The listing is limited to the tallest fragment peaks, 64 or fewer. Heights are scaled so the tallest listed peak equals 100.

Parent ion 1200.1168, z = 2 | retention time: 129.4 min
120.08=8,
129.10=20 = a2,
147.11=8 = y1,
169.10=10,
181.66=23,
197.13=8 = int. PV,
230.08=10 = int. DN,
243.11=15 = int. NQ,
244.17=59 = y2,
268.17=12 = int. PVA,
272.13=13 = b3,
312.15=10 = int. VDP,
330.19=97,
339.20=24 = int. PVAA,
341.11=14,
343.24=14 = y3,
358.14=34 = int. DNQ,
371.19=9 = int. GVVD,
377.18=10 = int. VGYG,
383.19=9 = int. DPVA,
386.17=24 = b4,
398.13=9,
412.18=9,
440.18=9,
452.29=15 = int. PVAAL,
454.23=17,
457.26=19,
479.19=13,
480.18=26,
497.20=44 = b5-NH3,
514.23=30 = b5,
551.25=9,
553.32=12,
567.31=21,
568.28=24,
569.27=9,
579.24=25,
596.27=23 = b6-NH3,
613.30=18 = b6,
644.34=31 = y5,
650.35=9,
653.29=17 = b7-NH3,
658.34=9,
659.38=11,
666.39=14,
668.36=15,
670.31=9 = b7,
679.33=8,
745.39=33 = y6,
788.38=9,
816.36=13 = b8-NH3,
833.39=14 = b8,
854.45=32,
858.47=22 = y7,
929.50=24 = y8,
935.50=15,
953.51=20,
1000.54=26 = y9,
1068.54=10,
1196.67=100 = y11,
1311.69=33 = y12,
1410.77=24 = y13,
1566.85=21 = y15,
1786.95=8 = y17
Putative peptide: GVDNQVGYGVVDPVAALTWDVPK
Match confidence: 99%
Modified residues: none
Calculated monoisotopic mass: 2398.2169 Da
Precursor error: +0.9 ppm
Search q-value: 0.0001
From protein: Mycosin-5 (mycP5, O53945)
Protein positions: 505-527
Protein's organism: Mycobacterium tuberculosis
Order not fixed by the main ion series: G1-D3, G9-V10, P13-V14, W19-D20

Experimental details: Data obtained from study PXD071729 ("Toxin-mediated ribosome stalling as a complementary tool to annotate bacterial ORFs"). The sample under study is from Mycobacterium tuberculosis H37Rv. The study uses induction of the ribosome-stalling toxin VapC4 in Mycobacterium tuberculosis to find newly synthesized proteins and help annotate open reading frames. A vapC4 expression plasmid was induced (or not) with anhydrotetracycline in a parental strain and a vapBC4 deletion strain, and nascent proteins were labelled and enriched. The proteins underwent trypsin digestion. Data acquired on Orbitrap Eclipse.